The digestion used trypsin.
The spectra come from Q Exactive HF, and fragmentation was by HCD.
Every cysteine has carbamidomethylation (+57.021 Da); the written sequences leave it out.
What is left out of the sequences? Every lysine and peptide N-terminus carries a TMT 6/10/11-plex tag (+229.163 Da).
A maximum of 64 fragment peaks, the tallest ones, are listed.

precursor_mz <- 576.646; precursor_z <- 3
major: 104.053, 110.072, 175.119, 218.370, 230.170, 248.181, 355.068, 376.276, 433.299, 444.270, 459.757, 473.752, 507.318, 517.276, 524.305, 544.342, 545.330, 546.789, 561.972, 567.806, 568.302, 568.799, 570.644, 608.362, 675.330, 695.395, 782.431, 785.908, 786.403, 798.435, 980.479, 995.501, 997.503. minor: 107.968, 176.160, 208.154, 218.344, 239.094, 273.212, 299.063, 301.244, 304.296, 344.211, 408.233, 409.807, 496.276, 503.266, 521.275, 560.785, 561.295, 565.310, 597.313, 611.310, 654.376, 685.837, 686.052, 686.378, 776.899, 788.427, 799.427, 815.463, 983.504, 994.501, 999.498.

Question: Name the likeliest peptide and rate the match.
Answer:
1. RTPSSGMSSTMK, 99%

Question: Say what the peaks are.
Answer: [(376.276, "y1"), (507.318, "y2"), (608.362, "y3"), (695.395, "y4"), (782.431, "y5"), (815.463, "b6"), (408.233, "b6²⁺"), (473.752, "b7²⁺"), (517.276, "b8²⁺"), (560.785, "b9²⁺"), (611.310, "b10²⁺"), (654.376, "b4-NH3"), (798.435, "b6-NH3"), (570.644, "precursor-H2O³⁺"), (104.053, "M immonium"), (230.170, "tag ion")]

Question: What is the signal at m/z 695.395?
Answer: The annotation at m/z 695.395 is y4, which stands for the last 4 residues (STMK), charge 1+.

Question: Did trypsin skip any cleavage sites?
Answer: After R1; 1 in total.